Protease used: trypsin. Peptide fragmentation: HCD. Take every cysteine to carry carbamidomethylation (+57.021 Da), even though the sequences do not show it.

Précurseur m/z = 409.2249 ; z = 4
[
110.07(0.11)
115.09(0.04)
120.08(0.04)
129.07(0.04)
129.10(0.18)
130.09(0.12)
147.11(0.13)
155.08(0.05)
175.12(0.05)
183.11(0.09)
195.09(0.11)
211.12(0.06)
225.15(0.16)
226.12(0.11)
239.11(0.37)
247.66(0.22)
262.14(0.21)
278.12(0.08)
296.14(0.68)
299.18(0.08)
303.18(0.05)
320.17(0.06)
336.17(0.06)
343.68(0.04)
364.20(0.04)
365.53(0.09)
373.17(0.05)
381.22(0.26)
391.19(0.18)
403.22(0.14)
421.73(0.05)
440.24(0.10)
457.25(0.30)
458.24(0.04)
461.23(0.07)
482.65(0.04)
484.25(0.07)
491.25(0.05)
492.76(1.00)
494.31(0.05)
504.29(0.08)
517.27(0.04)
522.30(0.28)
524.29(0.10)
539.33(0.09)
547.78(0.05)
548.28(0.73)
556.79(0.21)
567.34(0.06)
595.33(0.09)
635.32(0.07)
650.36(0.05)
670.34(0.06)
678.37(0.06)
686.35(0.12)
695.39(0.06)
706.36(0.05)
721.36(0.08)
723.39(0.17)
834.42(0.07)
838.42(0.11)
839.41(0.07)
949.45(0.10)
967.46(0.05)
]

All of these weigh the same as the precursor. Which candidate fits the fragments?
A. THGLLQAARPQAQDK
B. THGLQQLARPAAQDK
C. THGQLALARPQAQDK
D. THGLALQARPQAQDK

(A)

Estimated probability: 99%
What each peak is:
| m/z | ion |
|---|---|
| 110.07 | H immonium |
| 129.10 | y1-H2O |
| 130.09 | y1-NH3 |
| 147.11 | y1 |
| 195.09 | internal HG |
| 211.12 | a2 |
| 226.12 | internal PQ |
| 239.11 | b2 |
| 262.14 | y2 |
| 278.12 | b3-H2O |
| 296.14 | b3 |
| 299.18 | internal AAR |
| 343.68 | y6++ |
| 373.17 | y3-NH3 |
| 421.73 | y7++ |
| 457.25 | y8++ |
| 461.23 | y4 |
| 484.25 | y9-NH3++ |
| 492.76 | y9++ |
| 494.31 | a5 |
| 504.29 | b5-H2O |
| 522.30 | b5 |
| 548.28 | y10-NH3++ |
| 556.79 | y10++ |
| 650.36 | b6 |
| 678.37 | b13-NH3++ |
| 686.35 | y6 |